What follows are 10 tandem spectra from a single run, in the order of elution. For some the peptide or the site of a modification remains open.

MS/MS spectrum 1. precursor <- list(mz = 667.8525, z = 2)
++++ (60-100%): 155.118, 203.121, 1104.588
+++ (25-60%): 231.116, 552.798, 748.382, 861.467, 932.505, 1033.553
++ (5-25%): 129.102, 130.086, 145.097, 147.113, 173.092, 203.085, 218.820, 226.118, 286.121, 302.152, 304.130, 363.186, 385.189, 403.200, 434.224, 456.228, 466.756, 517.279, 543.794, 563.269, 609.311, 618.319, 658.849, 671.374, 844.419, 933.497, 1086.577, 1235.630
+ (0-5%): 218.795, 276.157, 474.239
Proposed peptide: VMATALK(+57.02)EASEK
Confidence in the match: likely, 75%
Could also be: other (unlikely, 25%)
Annotation: 203.121 a2+ | 1104.588 y10+ | 231.116 b2+ | 932.505 y8+ | 1033.553 y9+ | 552.798 y10++ | 748.382 y6+ | 861.467 y7+ | 618.319 y11++ | 517.279 y9++ | 563.269 y5+ | 147.113 y1+ | 302.152 b3+ | 543.794 y10-H2O++ | 434.224 y4+ | 1086.577 y10-H2O+ | 658.849 precursor-H2O++ | 129.102 y1-H2O+ | 609.311 y11-H2O++ | 130.086 y1-NH3+ | 173.092 internal-AT | 363.186 y3+ | 385.189 b4-H2O+ | 1235.630 y11+ | 203.085 internal-MA | 466.756 y8++ | 456.228 b5-H2O+ | 304.130 internal-MAT | 403.200 b4+ | 145.097 internal-AT-CO | 286.121 internal-MAT-H2O | 276.157 y2+ | 474.239 b5+

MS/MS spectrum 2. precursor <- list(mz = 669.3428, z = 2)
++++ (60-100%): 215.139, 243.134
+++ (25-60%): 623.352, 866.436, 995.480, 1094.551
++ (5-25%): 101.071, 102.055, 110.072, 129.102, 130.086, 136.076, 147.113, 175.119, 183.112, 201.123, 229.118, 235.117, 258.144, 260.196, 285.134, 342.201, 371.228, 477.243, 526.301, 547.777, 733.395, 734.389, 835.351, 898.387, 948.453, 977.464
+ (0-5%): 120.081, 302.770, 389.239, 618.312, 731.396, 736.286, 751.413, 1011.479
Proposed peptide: LEVEDQPHELK with an M+1 precursor
Confidence in the match: confident, 99%
Elemental formula: C58H93N15O21 | Protein match: Terribly reduced optic lobes, isoform BD (trol, A0ACD4DAU3) | Residues the ladder does not order: L1-E2
Annotation: 243.134 b2+ | 215.139 a2+ | 623.352 y5+ | 1094.551 y9+ | 995.480 y8+ | 866.436 y7+ | 201.123 internal-EV-CO | 147.113 y1+ | 129.102 y1-H2O+ | 130.086 y1-NH3+ | 734.389 y6-NH3+ | 229.118 internal-EV | 110.072 Imm-H | 101.071 Imm-Q | 547.777 y9++ | 260.196 y2+ | 371.228 y3-H2O+ | 235.117 internal-PH | 977.464 y8-H2O+ | 102.055 Imm-E | 526.301 y4+ | 477.243 internal-PHEL | 342.201 b3+ | 733.395 y6-H2O+ | 389.239 y3+ | 751.413 y6+

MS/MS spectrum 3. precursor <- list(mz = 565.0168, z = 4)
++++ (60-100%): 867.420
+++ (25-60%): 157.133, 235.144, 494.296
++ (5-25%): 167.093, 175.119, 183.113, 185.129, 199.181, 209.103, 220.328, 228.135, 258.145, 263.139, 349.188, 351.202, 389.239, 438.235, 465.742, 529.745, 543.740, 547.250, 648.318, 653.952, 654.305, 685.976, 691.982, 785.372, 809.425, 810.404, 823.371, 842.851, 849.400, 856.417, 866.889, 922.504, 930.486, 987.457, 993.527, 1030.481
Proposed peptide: ALLNNSH(+57.02)YYHMAHSGDLEK
Confidence in the match: unlikely, 20%
Could also be: ALLNNSHYYH(+57.02)MAHSGDLEK (unlikely, 20%); other (possible, 60%)
Localization is not certain.
Annotation under the best match: 157.133 a2+ | 185.129 b2+ | 785.372 y7+ | 648.318 y6+ | 987.457 y9+ | 856.417 y8+ | 258.145 y2-H2O+ | 389.239 y3+ | 653.952 y16+++

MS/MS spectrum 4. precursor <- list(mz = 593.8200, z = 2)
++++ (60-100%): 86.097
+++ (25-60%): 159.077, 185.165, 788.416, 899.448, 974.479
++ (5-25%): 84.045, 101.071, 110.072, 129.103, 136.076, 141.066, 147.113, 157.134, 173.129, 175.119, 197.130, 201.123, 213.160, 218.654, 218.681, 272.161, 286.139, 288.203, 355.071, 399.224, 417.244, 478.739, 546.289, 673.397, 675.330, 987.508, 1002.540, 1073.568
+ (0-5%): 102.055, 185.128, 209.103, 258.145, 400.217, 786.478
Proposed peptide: IVE(+57.02)LEEELR
Confidence in the match: likely, 75%
Could also be: other (unlikely, 25%)
Annotation: 86.097 Imm-L/I | 185.165 a2+ | 974.479 y7+ | 788.416 y6+ | 675.330 y5+ | 175.119 y1+ | 288.203 y2+ | 546.289 y4+ | 399.224 b3+ | 213.160 b2+ | 84.045 Imm-E-H2O | 417.244 y3+ | 286.139 internal-VE(+57.02) | 478.739 y7-H2O++ | 400.217 y3-NH3+ | 102.055 Imm-E | 258.145 internal-VE(+57.02)-CO

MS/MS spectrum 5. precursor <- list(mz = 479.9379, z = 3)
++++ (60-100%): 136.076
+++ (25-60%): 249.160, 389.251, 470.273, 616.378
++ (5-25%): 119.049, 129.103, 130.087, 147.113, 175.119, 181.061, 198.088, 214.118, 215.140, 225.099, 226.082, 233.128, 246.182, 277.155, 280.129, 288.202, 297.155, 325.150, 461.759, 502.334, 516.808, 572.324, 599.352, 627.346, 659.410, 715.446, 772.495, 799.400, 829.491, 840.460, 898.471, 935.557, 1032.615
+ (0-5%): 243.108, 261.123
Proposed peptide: YLEPYLK(+57.02)EVVK
Confidence in the match: likely, 65%
Could also be: YLEPYLKE(+57.02)VVK (unlikely, 10%); other (unlikely, 25%)
Localization is not certain.
Annotation under the best match: 136.076 Imm-Y | 249.160 a2+ | 516.808 y8++ | 147.113 y1+ | 130.087 y1-NH3+ | 572.324 y9-H2O++ | 659.410 y5+ | 129.103 y1-H2O+ | 772.495 y6+ | 277.155 b2+ | 935.557 y7+ | 233.128 internal-PY-CO | 246.182 y2+ | 1032.615 y8+ | 261.123 internal-PY

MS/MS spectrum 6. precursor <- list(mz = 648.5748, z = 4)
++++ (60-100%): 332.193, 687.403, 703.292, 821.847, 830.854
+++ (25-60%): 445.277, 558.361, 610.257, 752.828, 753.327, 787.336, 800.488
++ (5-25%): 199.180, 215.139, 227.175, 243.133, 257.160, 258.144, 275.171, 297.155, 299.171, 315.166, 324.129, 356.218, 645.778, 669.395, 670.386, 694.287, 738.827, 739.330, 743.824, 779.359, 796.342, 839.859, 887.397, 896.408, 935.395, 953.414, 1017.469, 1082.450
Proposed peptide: AFD(-18.01)HDGAGSIEHADVSSILEILGQK
Confidence in the match: unlikely, 35%
Could also be: AFDHD(-18.01)GAGSIEHADVSSILEILGQK (unlikely, 35%); AFDHDGAGS(-18.01)IEHADVSSILEILGQK (unlikely, 10%); other (unlikely, 20%)
Localization is not certain.
Annotation under the best match: 703.292 b14++ | 687.403 y6+ | 332.193 y3+ | 830.854 b17-H2O++ | 800.488 y7+ | 753.327 b15++ iso1 | 752.828 b15++ | 445.277 y4+ | 558.361 y5+ | 787.336 b16-H2O++ | 610.257 b12++ | 839.859 b17++ | 243.133 internal-IE | 215.139 internal-IE-CO | 887.397 b18-H2O++ | 1082.450 b11+ | 645.778 b13++ | 796.342 b16++ | 669.395 y6-H2O+ | 953.414 b10+ | 258.144 y2-NH3+ | 356.218 internal-ILE | 896.408 b18++ | 315.166 y3-NH3+ | 299.171 internal-LGQ | 199.180 internal-IL-CO | 935.395 b10-H2O+ | 227.175 internal-IL | 694.287 b14-H2O++ | 1017.469 b20++ | 275.171 y2+ | 257.160 y2-H2O+ | 743.824 b15-H2O++ | 324.129 internal-HAD

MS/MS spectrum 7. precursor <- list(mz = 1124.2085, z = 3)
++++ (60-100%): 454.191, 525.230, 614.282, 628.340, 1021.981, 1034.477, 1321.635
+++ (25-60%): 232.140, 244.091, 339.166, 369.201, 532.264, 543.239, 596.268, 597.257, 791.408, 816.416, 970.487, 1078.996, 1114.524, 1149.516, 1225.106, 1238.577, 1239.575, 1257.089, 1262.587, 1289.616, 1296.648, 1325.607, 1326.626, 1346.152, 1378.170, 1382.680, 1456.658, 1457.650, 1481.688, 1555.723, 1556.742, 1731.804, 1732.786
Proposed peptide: ENLDAAIETALANPVDHNFAIDM(+15.99)AGNLYHGR with an M+2 precursor
Confidence in the match: confident, 99%
Elemental formula: C145H222N42O49S | Protein match: Small ribosomal subunit protein mS26 (mRpS26, Q9VVN2) | Residues the ladder does not order: E1-N2, L3-A5, T9-L11, P14-D16, H17-A20, M23-A24, G25-L27, G30-R31
Annotation: 1021.981 y18++ | 1034.477 y9+ | 614.282 b6+ | 525.230 b5-H2O+ | 454.191 b4-H2O+ | 1321.635 y24++ | 244.091 b2+ | 597.257 b6-NH3+ | 596.268 b6-H2O+ | 1114.524 y20++ | 816.416 y7+ | 1378.170 y25++ | 970.487 y9-CH4SO+ | 232.140 y2+ | 1078.996 y19++ | 339.166 b3-H2O+ | 1262.587 y11+ | 1149.516 y10+ | 369.201 y3+ | 543.239 b5+ | 532.264 y4+ | 1225.106 y23-CH4SO++ | 1731.804 y15+ | 1257.089 y23++

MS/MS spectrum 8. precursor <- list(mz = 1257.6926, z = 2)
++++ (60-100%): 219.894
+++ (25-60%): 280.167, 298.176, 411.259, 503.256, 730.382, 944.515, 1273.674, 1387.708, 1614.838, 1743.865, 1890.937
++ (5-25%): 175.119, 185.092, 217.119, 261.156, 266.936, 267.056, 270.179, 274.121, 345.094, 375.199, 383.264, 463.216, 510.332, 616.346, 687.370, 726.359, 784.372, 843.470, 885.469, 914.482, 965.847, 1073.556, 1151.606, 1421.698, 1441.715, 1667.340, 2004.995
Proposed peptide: VLPSLLFENLNSLETLNLQNNK with an M+1 precursor
Confidence in the match: confident, 99%
Elemental formula: C112H185N29O36 | Residues the ladder does not order: V1-L5, N9-L10, S12-L13, N21-K22
Annotation: 730.382 y6+ | 280.167 internal-LPS-H2O | 944.515 y8+ | 1273.674 y11+ | 1387.708 y12+ | 1743.865 y15+ | 298.176 internal-LPS | 503.256 y4+ | 1890.937 y16+ | 1614.838 y14+ | 411.259 internal-LPSL | 1073.556 y9+ | 375.199 y3+ | 510.332 b5+ | 616.346 y5+ | 843.470 y7+ | 185.092 internal-PS | 261.156 y2+ | 687.370 internal-PSLLFE

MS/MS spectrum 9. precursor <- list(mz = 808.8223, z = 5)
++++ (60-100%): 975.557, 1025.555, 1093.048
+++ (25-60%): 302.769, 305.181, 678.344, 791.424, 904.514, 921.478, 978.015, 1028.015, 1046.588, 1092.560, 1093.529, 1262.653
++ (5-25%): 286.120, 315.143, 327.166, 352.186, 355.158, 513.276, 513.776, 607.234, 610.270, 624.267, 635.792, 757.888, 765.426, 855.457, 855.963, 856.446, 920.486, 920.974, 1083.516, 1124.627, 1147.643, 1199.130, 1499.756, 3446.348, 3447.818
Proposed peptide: ATMLESAPHLTHPLPIMLPVYTWWQVPYYWVGIK with an M+2 precursor
Confidence in the match: possible, 50%
Could also be: ATMLESAPHLTHPLPIMLPVYTWWQ(+0.98)VPYYWVGIK with an M+1 precursor (unlikely, 5%); other (possible, 45%)
The 1 Da shift has two readings: isotope or deamidation.
Annotation under the best match: 1025.555 y8+ | 921.478 b17++ iso1 | 1499.756 b14+ | 920.974 b17++ | 855.963 b16++ iso1 | 1124.627 y9+ | 513.776 y8++ iso1 | 513.276 y8++ | 286.120 b3-H2O+ | 765.426 y6+ | 855.457 b16++

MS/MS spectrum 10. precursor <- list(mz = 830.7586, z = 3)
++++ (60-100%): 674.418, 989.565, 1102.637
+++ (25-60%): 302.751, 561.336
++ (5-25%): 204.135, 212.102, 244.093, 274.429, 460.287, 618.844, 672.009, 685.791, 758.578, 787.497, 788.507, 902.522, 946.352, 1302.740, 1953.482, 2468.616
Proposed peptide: AMDQDEQQLQTVISDILTTALR with an M+1 precursor
Confidence in the match: probable, 90%
Elemental formula: C104H177N29O39S | Residues the ladder does not order: A1-Q8, L9-Q10, T11-V12, T19-R22
Annotation: 989.565 y9+ | 1102.637 y10+ | 674.418 y6+ | 561.336 y5+ | 902.522 y8+ | 460.287 y4+ | 788.507 y7+ iso1 | 946.352 b8+ | 1302.740 y12+ | 244.093 internal-DQ | 787.497 y7+

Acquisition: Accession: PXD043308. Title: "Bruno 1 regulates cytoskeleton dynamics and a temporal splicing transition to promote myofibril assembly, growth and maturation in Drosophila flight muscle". Organism(s): Drosophila melanogaster. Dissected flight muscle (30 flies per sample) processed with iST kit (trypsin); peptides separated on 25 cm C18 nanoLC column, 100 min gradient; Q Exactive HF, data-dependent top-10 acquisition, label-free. Sample conditions: material: flight muscle. Enzymatic digestion was performed using trypsin. Instrument: Q Exactive HF, HCD.